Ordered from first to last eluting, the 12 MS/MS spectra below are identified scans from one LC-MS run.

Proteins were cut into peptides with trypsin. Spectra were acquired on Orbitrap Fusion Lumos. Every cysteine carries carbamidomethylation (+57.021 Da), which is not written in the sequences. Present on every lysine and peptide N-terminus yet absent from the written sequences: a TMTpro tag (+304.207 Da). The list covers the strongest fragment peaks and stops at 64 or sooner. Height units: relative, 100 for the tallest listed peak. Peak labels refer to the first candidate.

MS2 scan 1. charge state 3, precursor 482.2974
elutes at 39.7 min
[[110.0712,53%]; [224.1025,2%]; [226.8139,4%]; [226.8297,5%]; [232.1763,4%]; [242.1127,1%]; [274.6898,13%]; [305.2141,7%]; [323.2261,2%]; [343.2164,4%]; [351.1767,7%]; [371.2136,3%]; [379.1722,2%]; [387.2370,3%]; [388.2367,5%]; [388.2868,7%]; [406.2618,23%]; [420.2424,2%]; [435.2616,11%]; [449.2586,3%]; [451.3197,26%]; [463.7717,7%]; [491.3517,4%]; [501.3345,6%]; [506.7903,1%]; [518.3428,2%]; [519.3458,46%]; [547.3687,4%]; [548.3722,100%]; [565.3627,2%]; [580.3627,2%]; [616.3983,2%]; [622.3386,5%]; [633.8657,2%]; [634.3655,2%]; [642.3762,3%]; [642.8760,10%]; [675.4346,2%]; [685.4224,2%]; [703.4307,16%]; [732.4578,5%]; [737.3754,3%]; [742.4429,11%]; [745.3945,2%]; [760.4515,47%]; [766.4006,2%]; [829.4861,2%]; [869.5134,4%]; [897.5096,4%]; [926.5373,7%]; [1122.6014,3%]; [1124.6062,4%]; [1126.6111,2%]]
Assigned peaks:
548.3722 y2
110.0712 imm. H
760.4515 b5
519.3458 b2
451.3197 y1
406.2618 b1
703.4307 b4
274.6898 y2²⁺
305.2141 whole tag
463.7717 y6²⁺
926.5373 y6
501.3345 b2-H2O
732.4578 a5
869.5134 a6
897.5096 b6
491.3517 a2
343.2164 y3²⁺
449.2586 b6²⁺
829.4861 y5
675.4346 a4
379.1722 int(PSGH)
616.3983 b3
224.1025 int(PSG-H2O)
242.1127 int(PSG)
First choice: TLPSGHPK, 99%
Error: +0.6 ppm
Cleavages seen: 7 of 7

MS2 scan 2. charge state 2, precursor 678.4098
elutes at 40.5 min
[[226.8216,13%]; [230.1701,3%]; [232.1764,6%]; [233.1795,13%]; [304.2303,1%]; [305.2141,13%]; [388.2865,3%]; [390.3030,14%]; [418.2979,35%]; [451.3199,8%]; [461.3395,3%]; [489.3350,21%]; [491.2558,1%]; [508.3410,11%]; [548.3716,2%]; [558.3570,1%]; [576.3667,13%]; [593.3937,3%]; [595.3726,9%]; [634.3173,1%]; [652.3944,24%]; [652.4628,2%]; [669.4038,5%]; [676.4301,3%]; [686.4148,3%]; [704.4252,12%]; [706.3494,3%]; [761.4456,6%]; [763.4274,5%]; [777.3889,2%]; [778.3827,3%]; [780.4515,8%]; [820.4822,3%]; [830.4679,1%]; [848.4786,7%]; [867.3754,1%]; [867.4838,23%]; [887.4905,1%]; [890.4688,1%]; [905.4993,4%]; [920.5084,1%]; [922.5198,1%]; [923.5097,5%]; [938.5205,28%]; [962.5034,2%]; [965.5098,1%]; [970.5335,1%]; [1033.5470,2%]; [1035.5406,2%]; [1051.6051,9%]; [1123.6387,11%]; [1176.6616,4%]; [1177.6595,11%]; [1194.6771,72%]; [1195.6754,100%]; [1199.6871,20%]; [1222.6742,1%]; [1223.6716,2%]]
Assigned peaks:
418.2979 b1
938.5205 y7
652.3944 y4
867.4838 y6
489.3350 b2
390.3030 a1
305.2141 whole tag
576.3667 b3
704.4252 b4
508.3410 y2
595.3726 y3
780.4515 y5
451.3199 y1
848.4786 b6
761.4456 b5
763.4274 y5-NH3
669.4038 parent-H2O²⁺
905.4993 b7
461.3395 a2
676.4301 a4
686.4148 b4-H2O
820.4822 a6
548.3716 a3
830.4679 b6-H2O
558.3570 b3-H2O
887.4905 b7-H2O
920.5084 y7-H2O
First choice: LASQGSGK, 99%
Error: -1.1 ppm
Cleavages seen: 7 of 7

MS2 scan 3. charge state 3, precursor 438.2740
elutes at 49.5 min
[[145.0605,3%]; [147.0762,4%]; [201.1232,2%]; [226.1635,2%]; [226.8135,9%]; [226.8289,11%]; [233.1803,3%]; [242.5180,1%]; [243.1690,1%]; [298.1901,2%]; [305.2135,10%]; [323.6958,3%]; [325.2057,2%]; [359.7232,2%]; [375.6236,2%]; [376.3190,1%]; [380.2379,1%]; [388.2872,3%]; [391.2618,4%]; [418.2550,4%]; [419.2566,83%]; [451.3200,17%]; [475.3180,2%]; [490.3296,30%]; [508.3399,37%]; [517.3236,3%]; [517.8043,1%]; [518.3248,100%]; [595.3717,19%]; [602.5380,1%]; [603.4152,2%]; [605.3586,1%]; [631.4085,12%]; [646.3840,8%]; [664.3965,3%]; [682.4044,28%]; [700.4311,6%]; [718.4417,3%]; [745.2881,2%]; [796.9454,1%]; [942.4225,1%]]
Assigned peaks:
518.3248 b2
419.2566 b1
508.3399 y2
490.3296 a2
682.4044 y4
595.3717 y3
451.3200 y1
631.4085 b3
305.2135 whole tag
700.4311 b4-H2O
391.2618 a1
664.3965 y4-H2O
718.4417 b4
145.0605 int(SG)
298.1901 y3²⁺
201.1232 int(LS)
603.4152 a3
226.1635 y1²⁺
First choice: NVLSSGK, 99%
Error: -0.4 ppm
Cleavages seen: 6 of 6

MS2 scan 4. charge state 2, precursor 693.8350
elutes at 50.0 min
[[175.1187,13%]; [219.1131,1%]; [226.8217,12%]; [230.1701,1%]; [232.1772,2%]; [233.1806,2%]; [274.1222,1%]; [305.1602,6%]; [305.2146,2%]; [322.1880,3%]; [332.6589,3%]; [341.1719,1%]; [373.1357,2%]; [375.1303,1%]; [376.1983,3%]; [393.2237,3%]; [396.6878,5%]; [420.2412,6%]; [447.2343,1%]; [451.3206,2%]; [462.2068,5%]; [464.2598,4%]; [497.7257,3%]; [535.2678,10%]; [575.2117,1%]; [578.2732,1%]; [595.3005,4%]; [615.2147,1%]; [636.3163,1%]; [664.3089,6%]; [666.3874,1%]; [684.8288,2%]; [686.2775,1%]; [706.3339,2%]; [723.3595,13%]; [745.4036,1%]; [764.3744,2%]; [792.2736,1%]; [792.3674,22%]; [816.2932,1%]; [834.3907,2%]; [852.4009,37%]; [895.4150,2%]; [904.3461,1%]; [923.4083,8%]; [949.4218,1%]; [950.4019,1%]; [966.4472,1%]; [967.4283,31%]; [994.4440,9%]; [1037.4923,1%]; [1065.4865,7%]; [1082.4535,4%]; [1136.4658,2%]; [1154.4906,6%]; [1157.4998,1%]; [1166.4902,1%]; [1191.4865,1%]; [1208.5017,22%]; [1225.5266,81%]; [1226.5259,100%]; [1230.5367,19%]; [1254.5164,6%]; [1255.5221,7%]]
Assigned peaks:
852.4009 y7
967.4283 y8
792.3674 b4
723.3595 y6
175.1187 y1
535.2678 b2
994.4440 b6
923.4083 b5
1065.4865 b7
305.1602 y2-NH3
664.3089 b3
420.2412 b1
464.2598 y4
595.3005 y5
393.2237 y3
322.1880 y2
376.1983 y3-NH3
764.3744 a4
684.8288 parent-H2O²⁺
305.2146 whole tag
895.4150 a5
373.1357 int(DEQ)
834.3907 y7-H2O
706.3339 y6-NH3
949.4218 y8-H2O
447.2343 y4-NH3
966.4472 a6
950.4019 y8-NH3
1037.4923 a7
636.3163 a3
274.1222 int(MAA)
578.2732 y5-NH3
First choice: DDEQMAAFR, 99%
Error: -1.1 ppm
Cleavages seen: 8 of 8

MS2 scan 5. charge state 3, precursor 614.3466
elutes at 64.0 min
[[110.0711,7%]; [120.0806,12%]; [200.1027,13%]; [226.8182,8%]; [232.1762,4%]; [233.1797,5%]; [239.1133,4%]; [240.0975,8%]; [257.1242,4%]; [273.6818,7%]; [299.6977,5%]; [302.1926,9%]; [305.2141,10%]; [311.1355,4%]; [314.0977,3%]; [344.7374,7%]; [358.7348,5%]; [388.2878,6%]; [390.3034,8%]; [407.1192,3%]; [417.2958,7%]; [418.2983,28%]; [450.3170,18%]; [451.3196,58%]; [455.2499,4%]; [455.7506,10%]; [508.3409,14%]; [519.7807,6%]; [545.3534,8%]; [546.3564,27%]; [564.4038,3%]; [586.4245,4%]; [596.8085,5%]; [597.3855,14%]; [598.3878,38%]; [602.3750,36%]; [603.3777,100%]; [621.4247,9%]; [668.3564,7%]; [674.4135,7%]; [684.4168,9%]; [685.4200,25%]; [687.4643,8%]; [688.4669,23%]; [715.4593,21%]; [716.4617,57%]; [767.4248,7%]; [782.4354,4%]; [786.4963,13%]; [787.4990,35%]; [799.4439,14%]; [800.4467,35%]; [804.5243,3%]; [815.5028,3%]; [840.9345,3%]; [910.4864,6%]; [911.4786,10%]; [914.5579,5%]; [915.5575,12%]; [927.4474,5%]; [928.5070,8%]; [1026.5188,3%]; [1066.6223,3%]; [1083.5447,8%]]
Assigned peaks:
451.3196 y1
508.3409 y2
120.0806 imm. F
305.2141 whole tag
621.4247 y3
1083.5447 b7
767.4248 b4
668.3564 b3
110.0711 imm. H
927.4474 b5
815.5028 y5
1026.5188 b6
First choice: FSEVCVGHLGK, 99%
Error: +0.9 ppm
Cleavages seen: 8 of 10

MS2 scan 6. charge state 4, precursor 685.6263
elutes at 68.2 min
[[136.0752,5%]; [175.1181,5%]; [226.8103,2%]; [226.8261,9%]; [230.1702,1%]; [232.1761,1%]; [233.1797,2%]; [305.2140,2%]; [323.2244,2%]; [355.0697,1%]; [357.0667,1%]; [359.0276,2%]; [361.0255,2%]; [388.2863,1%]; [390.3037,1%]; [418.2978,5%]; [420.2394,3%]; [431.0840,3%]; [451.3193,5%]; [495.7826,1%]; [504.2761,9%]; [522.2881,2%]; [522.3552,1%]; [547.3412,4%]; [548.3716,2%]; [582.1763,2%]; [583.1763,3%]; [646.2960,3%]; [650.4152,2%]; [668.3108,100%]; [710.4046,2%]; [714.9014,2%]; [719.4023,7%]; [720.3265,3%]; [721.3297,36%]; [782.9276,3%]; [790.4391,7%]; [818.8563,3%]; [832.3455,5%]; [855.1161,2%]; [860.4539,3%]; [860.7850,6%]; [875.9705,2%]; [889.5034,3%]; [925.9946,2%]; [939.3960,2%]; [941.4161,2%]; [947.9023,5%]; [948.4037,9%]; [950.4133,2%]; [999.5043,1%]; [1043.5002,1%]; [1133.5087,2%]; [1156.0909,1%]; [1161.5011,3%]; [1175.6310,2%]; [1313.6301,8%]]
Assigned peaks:
790.4391 b4
719.4023 b3
451.3193 y1
418.2978 b1
782.9276 y8²⁺
889.5034 b5
305.2140 whole tag
522.2881 y8³⁺
650.4152 y3
1175.6310 b8
925.9946 y11²⁺
522.3552 y2
390.3037 a1
First choice: LWDAVTGQHDKDDQAK, 90%
Error: -1.8 ppm
Cleavages seen: 8 of 15

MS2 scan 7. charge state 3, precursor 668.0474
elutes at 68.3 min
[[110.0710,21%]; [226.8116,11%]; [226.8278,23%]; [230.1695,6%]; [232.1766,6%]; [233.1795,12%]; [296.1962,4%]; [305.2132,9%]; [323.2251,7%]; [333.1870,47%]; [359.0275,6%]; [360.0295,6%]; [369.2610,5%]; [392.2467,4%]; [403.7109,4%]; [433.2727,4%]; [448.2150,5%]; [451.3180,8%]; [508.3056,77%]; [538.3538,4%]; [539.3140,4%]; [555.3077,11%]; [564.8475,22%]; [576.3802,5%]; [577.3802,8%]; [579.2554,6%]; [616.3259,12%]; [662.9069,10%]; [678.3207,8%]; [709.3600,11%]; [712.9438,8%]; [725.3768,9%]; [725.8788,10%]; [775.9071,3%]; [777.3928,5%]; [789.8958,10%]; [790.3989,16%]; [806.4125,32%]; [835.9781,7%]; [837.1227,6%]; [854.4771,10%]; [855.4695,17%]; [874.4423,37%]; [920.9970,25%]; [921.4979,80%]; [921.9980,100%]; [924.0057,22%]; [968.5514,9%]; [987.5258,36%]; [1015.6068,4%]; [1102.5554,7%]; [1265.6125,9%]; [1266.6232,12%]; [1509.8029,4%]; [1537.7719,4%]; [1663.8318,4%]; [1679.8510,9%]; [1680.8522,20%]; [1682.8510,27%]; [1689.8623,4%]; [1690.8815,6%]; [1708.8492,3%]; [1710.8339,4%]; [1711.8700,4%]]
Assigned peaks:
508.3056 b3²⁺
333.1870 y3
874.4423 y8
987.5258 y9
564.8475 b4²⁺
1266.6232 y11+i
662.9069 b6²⁺
305.2132 whole tag
1265.6125 y11
678.3207 y6
1102.5554 y10
579.2554 y5
448.2150 y4
777.3928 y7
369.2610 b1²⁺
1015.6068 b3
296.1962 int(PVV)
First choice: KYDIPVVMDSAR, 99%
Error: -0.5 ppm
Cleavages seen: 9 of 11

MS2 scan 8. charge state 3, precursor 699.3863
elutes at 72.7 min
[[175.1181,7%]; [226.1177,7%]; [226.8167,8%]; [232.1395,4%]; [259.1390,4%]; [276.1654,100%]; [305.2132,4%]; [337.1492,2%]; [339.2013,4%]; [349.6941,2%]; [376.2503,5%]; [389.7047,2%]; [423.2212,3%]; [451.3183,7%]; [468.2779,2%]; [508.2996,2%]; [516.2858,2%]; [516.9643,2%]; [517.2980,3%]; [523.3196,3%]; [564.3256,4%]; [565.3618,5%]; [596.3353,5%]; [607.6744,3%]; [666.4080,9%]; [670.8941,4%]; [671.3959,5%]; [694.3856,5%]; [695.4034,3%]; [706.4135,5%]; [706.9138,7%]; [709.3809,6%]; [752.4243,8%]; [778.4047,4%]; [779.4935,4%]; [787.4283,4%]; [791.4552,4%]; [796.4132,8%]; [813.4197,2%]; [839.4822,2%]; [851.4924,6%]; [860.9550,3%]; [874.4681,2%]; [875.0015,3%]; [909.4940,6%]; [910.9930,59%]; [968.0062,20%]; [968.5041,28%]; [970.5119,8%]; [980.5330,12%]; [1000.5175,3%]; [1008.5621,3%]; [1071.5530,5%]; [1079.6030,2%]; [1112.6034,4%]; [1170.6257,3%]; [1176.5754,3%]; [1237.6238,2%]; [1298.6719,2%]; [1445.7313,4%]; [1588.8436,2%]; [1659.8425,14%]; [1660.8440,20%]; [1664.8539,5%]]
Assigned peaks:
276.1654 y2
910.9930 b14²⁺
796.4132 b5
175.1181 y1
709.3809 b4
909.4940 b6
1071.5530 y9-NH3
376.2503 b1
694.3856 y12²⁺
305.2132 whole tag
778.4047 b5-H2O
259.1390 y2-NH3
1008.5621 b7
1000.5175 y8-NH3
860.9550 y15²⁺
1170.6257 y10-NH3
423.2212 int(PPID)
523.3196 b2
349.6941 y6²⁺
1079.6030 b8
First choice: AFGESLVAYRPPIDTR, 99%
Error: -0.8 ppm
Cleavages seen: 10 of 15
Probable co-eluting peptide: YQVGVEPQLLTNK, 3+, precursor 699.74. Ions: y1 451.3183, y2 565.3618, b2 596.3353, y3 666.4080, b3 695.4034, b4 752.4243, y4 779.4935, b5 851.4924, b6 980.5330

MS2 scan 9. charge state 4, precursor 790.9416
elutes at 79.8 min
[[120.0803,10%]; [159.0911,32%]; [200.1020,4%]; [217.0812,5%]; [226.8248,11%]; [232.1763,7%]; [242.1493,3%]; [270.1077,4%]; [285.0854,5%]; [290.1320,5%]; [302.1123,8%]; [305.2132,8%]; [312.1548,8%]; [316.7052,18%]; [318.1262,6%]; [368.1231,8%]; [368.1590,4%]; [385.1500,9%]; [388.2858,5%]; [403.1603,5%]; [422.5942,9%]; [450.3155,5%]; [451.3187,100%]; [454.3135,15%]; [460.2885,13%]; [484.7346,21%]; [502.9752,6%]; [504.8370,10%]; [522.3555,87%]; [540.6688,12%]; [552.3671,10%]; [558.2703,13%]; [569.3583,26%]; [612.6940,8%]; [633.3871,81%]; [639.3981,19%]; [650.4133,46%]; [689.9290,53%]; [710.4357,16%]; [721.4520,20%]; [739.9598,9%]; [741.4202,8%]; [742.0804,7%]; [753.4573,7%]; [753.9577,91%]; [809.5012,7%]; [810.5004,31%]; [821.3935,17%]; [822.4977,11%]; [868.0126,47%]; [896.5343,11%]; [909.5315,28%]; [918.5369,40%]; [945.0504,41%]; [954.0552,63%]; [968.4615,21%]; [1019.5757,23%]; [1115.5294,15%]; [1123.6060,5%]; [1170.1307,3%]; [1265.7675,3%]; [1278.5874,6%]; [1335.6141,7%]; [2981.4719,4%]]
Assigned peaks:
451.3187 y1
753.9577 b8²⁺
522.3555 y2
633.3871 b6²⁺
954.0552 b12²⁺
689.9290 b7²⁺
868.0126 b10²⁺
650.4133 y3
945.0504 b12-H2O²⁺
918.5369 b11²⁺
159.0911 imm. W
810.5004 b9²⁺
909.5315 b11-H2O²⁺
569.3583 b5²⁺
1019.5757 b13²⁺
721.4520 y4
454.3135 b3²⁺
822.4977 y5
504.8370 b4²⁺
385.1500 int(WDT-H2O)
305.2132 whole tag
302.1123 int(WD)
318.1262 int(MW)
217.0812 int(DT)
403.1603 int(WDT)
290.1320 int(MW-CO)
1123.6060 y7
200.1020 int(AQ)
1170.1307 b15²⁺
1265.7675 b6
242.1493 int(QL)
First choice: GIKTEQLQLDTAMWDTAQAK, 99%
Error: -1.5 ppm
Cleavages seen: 16 of 19
Probable co-eluting peptide: SEEGNFFYGVEVASTK, 3+, precursor 791.41. Ions: y2 552.3671, y3 639.3981, y4 710.4357, y5 809.5012, b5 821.3935, b6 968.4615, b7 1115.5294, b8 1278.5874, b9 1335.6141

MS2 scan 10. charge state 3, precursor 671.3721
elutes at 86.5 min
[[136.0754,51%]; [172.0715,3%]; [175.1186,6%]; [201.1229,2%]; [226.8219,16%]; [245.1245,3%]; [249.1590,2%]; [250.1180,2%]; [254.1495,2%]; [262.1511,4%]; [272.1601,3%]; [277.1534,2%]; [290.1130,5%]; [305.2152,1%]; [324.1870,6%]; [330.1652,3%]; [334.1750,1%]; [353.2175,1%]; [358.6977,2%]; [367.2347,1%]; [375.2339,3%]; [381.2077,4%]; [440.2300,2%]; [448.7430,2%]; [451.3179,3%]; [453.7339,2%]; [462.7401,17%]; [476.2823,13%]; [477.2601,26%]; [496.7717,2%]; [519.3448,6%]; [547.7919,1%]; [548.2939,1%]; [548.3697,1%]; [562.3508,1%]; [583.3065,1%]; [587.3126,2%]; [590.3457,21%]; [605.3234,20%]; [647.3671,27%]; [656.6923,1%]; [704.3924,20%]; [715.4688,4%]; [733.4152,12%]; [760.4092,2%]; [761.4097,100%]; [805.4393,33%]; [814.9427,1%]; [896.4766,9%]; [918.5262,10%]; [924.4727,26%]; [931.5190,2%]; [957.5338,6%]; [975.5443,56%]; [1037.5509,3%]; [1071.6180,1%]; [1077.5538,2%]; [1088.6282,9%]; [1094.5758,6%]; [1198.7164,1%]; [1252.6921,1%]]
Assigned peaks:
761.4097 b5
975.5443 y9
136.0754 imm. Y
805.4393 y7
647.3671 b4
924.4727 b6
477.2601 b2
590.3457 b3
704.3924 y6
605.3234 y5
476.2823 y4
733.4152 a5
918.5262 y8
1088.6282 y10
896.4766 a6
1094.5758 b8
957.5338 y9-H2O
175.1186 y1
262.1511 y2
245.1245 y2-NH3
375.2339 y3
1037.5509 b7
172.0715 int(GN)
330.1652 int(TVE)
272.1601 int(GLT)
254.1495 int(GLT-H2O)
249.1590 int(YL-CO)
587.3126 y5-H2O
201.1229 int(TV)
277.1534 int(YL)
1077.5538 b8-NH3
562.3508 a3
305.2152 whole tag
334.1750 int(YLG)
First choice: GDIGNYLGLTVETISR, 99%
Error: +1.7 ppm
Cleavages seen: 14 of 15

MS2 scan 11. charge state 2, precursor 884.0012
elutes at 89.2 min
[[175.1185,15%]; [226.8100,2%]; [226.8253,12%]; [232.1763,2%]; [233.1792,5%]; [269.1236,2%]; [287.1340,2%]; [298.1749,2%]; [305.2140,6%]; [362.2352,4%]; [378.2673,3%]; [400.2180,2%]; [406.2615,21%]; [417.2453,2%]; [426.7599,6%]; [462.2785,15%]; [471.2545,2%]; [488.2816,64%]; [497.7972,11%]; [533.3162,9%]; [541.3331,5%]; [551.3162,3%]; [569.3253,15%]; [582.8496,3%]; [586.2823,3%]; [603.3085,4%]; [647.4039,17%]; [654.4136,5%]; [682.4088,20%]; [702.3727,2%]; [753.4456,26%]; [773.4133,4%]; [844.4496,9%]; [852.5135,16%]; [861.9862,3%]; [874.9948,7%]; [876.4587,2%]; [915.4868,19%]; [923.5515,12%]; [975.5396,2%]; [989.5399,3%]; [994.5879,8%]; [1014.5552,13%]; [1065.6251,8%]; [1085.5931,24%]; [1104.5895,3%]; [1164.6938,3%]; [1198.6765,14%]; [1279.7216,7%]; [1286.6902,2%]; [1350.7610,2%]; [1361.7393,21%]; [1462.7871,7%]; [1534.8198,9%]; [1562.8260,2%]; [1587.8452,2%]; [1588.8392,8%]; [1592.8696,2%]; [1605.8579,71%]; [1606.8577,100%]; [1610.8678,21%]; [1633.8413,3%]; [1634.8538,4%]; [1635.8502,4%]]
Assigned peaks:
488.2816 y4
753.4456 b4
1085.5931 y11
406.2615 b1
1361.7393 y13
682.4088 b3
915.4868 y9
852.5135 b5
569.3253 b2
175.1185 y1
1198.6765 y12
1014.5552 y10
923.5515 b6
844.4496 y8
994.5879 b7
1065.6251 b8
1279.7216 b10
874.9948 parent-H2O²⁺
305.2140 whole tag
654.4136 a3
541.3331 a2
773.4133 y7
603.3085 y5
586.2823 y5-NH3
551.3162 b2-H2O
1164.6938 b9
378.2673 a1
1592.8696 b13
287.1340 y2-NH3
417.2453 y3
1350.7610 b11
702.3727 y6
471.2545 y4-NH3
400.2180 y3-NH3
First choice: TYLAVAAAVDALER, 99%
Error: -1.2 ppm
Cleavages seen: 12 of 13

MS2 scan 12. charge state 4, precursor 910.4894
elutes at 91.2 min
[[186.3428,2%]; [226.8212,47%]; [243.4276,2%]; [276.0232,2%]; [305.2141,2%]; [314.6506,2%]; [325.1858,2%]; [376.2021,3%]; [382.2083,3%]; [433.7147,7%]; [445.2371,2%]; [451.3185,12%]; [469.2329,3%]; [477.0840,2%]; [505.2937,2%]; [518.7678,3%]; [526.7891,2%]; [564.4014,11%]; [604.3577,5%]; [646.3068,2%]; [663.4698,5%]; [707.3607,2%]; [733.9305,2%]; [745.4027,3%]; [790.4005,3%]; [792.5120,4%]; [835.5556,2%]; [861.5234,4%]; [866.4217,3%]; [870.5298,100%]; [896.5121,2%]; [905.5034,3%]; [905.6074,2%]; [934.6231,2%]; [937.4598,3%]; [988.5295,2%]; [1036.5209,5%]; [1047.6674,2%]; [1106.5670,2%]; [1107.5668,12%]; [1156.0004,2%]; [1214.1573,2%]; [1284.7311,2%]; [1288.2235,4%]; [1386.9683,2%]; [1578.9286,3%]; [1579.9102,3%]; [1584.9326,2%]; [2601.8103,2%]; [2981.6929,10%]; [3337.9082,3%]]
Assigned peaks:
451.3185 y1
1107.5668 b8
564.4014 y2
604.3577 b3
1036.5209 b7
663.4698 y3
792.5120 y4
937.4598 b6
866.4217 b5
382.2083 int(GNPI)
1047.6674 y7
305.2141 whole tag
325.1858 int(NPI)
505.2937 b2
First choice: AEVM[+15.9949]DAVAPGGLGGTYAGNPIACVAALEVLK, 90%
Error: -1.6 ppm
Cleavages seen: 11 of 30